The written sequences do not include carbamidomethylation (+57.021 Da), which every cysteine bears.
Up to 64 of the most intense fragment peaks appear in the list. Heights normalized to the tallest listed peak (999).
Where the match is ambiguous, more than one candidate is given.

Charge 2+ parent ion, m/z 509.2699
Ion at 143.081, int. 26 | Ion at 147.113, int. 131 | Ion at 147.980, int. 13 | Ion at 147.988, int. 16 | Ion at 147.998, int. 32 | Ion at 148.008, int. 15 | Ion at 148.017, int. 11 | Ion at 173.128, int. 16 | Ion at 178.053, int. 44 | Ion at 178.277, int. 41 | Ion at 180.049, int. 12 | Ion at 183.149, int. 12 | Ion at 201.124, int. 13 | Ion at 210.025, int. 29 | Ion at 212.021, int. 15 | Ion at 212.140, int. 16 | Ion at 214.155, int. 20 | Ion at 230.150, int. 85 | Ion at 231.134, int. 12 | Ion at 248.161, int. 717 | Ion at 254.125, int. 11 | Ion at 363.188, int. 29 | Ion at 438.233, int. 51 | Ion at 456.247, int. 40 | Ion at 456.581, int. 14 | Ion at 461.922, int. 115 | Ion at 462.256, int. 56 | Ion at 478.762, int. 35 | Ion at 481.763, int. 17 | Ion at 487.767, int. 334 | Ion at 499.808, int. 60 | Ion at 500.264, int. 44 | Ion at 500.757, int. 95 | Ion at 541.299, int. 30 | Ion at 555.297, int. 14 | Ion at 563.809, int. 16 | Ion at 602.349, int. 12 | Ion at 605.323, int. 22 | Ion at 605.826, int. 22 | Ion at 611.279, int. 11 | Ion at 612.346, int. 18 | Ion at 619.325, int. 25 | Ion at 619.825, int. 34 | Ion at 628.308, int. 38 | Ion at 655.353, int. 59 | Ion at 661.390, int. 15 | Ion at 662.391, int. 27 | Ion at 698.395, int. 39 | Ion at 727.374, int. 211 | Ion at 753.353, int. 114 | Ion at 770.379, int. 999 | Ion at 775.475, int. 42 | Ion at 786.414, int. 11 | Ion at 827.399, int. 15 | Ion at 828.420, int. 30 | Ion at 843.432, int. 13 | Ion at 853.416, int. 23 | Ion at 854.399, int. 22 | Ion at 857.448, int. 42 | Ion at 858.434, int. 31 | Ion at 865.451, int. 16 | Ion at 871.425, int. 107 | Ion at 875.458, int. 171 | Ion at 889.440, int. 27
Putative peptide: (+43.01)-VGGRLEDTK, 0.90
Formula: C41H72N14O16
Error: +0.2 ppm
Bond coverage: 4 of 8
Measured neutral mass: 1016.525 Da
Order not shown by the fragments: G2-E6
Peak assignments: y1 147.113, y2 248.161, y3 363.188, y8 875.458, y8 2+ 438.233, b1 143.081, b6 655.353, b7 770.379, b8 871.425, y2-H2O 230.150, y2-NH3 231.134, y8-H2O 857.448, y8-NH3 858.434, b7-NH3 753.353, b8-H2O 853.416, b8-NH3 854.399, a8 843.432, prec-H2O 2+ 500.264, prec-NH3 2+ 500.757

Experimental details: Species listed for the study: Homo sapiens and Mus musculus. The sample: genotype: JMJD5 wild type. The protease here was trypsin. The instrument was Orbitrap Fusion Lumos, and the fragmentation method was HCD.